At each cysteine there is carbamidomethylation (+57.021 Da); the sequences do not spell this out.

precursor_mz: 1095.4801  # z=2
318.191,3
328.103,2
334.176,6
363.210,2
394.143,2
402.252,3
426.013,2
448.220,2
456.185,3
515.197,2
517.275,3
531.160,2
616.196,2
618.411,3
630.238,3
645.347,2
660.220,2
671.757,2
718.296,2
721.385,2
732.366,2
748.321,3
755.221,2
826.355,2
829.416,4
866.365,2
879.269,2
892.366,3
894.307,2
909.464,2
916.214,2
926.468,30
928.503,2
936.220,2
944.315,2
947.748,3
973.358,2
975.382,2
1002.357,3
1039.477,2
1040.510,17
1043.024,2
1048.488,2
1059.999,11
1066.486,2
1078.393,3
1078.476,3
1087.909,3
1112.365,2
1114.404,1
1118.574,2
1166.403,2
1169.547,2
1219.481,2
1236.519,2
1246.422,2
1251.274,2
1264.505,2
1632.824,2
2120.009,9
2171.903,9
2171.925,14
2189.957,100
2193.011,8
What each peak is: y3 (402.252), y4 (517.275), y6 (732.366), y7 (829.416), y8 (926.468), y9 (1040.510), y10 (1169.547), b9 (892.366), b12 (1264.505), p (2189.957)
Hits:
* YVVAGGDDDEENPPSQDINR: fairly high, 90%
Formula: C90H136N26O38
Theoretical neutral mass: 2188.9509 Da
Protein: DNA gyrase inhibitor YacG (yacG, B8GYW7)
Protein positions: 37-56
Observed mass: 2188.946 Da

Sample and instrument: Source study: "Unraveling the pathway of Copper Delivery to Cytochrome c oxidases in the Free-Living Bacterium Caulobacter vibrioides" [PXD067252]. The sample is from Caulobacter vibrioides NA1000. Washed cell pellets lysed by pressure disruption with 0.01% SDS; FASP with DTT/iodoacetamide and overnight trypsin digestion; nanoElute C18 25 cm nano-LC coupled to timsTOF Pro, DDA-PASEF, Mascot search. Recorded for this sample: strain: NA1000; material: whole cells. Proteins were proteolysed with trypsin. The instrument in this experiment was timsTOF Pro.